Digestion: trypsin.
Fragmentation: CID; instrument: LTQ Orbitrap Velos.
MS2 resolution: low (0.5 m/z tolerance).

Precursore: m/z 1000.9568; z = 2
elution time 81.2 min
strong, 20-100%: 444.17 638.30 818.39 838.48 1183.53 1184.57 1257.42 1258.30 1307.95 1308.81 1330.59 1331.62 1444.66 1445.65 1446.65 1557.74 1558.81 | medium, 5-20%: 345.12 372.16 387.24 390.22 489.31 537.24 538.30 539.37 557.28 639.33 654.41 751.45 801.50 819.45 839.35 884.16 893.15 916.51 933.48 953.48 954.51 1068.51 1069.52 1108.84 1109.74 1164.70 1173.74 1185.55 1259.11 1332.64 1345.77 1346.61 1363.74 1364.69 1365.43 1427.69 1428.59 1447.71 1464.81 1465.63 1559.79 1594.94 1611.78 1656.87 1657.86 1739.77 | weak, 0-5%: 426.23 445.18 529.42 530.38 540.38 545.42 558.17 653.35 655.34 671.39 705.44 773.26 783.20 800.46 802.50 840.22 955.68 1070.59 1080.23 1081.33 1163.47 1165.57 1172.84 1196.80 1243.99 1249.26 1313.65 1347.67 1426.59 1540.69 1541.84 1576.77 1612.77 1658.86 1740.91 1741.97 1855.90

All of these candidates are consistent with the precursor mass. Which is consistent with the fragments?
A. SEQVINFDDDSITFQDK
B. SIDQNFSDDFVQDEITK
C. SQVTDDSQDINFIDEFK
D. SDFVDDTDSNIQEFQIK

(A)

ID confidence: confident
Peak labels:
390.22 y3
537.24 y4
638.30 y5
751.45 y6
838.48 y7
953.48 y8
1068.51 y9
1183.53 y10
1330.59 y11
1444.66 y12
1557.74 y13
1656.87 y14
893.15 y15++
345.12 b3
444.17 b4
557.28 b5
671.39 b6
818.39 b7
933.48 b8
1163.47 b10
1363.74 b12
1464.81 b13
1611.78 b14
1739.77 b15
372.16 y3-H2O
1313.65 y11-NH3
1426.59 y12-H2O
1427.69 y12-NH3
1540.69 y13-NH3
884.16 y15-H2O++
426.23 b4-H2O
539.37 b5-H2O
653.35 b6-H2O
654.41 b6-NH3
800.46 b7-H2O
801.50 b7-NH3
916.51 b8-NH3
529.42 a5
445.18 b4 isotope
538.30 y4 isotope
558.17 b5 isotope
639.33 y5 isotope
802.50 b7-NH3 isotope
819.45 b7 isotope
839.35 y7 isotope
954.51 y8 isotope
1184.57 y10 isotope
1331.62 y11 isotope
1428.59 y12-NH3 isotope
1445.65 y12 isotope
1465.63 b13 isotope
1541.84 y13-NH3 isotope
1558.81 y13 isotope
1612.77 b14 isotope
1657.86 y14 isotope
1740.91 b15 isotope